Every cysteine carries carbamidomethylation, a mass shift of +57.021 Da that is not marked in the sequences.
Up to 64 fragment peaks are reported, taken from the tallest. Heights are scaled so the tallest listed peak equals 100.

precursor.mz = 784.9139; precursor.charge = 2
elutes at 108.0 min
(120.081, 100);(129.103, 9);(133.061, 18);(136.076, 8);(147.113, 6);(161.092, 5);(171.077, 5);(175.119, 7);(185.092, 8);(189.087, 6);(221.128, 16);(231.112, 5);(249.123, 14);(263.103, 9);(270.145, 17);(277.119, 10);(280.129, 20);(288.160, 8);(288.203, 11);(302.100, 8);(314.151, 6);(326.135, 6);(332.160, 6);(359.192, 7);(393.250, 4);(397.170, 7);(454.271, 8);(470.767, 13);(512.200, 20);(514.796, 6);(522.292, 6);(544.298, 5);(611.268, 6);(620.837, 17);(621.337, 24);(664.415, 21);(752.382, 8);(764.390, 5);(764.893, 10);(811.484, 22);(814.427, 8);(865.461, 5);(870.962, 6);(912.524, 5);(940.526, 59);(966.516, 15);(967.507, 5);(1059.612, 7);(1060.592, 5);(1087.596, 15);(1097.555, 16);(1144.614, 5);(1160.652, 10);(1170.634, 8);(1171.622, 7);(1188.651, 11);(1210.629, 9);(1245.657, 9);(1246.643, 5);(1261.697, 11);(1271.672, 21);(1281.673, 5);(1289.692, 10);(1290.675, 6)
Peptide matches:
1) TSVALMTLTEEFVK - firm, 99%
Modifications: none; Elemental formula: C70H117N15O23S; Mass error: -2.2 ppm; Backbone bonds with an ion: 10 of 13; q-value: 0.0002; From protein: ABC transporter ATP-binding protein (IGS65_001430, A0AAX1K469); Neutral mass: 1567.813 Da
Ion assignments: [(147.11, "y1 +K"), (393.25, "y3 +FV"), (522.29, "y4 +E"), (752.38, "y6 +TE"), (865.46, "y7 +L"), (966.52, "y8 +T"), (1097.56, "y9 +M"), (1210.63, "y10 +L"), (1281.67, "y11 +A"), (189.09, "b2 +TS"), (359.19, "b4 +VA"), (129.10, "y1-H2O"), (171.08, "b2-H2O"), (270.15, "b3-H2O"), (454.27, "b5-H2O"), (161.09, "a2"), (120.08, "imm. F")]
Probable co-eluting peptide: RPLSPLFEFTTFN (2+, m/z 784.91): y1 133.06, y2 280.13, b6 664.42, b7 811.48, b8 940.53, b9 1087.60, b11 1289.69

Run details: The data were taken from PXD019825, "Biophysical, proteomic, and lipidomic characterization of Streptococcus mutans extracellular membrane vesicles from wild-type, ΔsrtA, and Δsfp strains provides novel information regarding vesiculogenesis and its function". Origin (species): Streptococcus mutans serotype C. Experimental condition: material: cytoplasmic membrane; medium: Terleckyj defined medium; genotype: srtA deletion. Proteins were digested with trypsin. MS/MS acquired on Q Exactive HF.